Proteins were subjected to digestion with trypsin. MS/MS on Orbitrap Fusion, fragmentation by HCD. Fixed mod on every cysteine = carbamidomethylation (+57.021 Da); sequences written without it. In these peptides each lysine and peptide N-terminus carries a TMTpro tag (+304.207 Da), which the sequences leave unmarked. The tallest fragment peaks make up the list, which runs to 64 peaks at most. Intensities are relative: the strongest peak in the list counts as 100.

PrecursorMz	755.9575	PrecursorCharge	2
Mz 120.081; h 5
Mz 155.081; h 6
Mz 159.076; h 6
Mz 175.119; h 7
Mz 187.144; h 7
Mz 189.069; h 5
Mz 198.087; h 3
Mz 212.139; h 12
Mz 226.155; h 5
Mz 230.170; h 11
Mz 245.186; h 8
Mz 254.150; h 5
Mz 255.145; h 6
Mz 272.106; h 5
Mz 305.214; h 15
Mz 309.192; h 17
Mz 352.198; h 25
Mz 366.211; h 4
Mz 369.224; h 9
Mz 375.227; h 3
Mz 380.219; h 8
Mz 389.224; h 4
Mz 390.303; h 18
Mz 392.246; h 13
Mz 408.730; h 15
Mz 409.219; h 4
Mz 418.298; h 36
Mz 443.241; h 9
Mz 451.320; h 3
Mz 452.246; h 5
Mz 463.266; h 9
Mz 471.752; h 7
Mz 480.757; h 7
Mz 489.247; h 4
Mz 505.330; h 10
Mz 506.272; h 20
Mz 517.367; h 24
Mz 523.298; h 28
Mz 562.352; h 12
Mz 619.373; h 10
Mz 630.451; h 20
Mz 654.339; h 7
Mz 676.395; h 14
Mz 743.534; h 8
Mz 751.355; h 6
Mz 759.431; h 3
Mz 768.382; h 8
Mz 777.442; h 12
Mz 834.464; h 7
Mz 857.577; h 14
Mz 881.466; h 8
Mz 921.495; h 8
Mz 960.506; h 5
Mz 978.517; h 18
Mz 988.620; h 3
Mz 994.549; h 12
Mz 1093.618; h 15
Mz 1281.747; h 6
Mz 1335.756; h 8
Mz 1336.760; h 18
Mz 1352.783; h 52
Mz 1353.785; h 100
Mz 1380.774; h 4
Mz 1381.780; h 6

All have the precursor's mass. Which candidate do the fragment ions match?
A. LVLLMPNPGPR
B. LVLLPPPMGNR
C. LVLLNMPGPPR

C (LVLLNMPGPPR).

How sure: 99%
Peaks accounted for: 175.119 y(1), 255.145 y(2)-NH3, 305.214 tag ion, 352.198 y(3)-NH3, 369.224 y(3), 390.303 a(1), 409.219 y(4)-NH3, 418.298 b(1), 506.272 y(5)-NH3, 517.367 b(2), 523.298 y(5), 630.451 b(3), 654.339 y(6), 743.534 b(4), 751.355 y(7)-NH3, 768.382 y(7), 857.577 b(5), 881.466 y(8), 988.620 b(6), 994.549 y(9), 1093.618 y(10)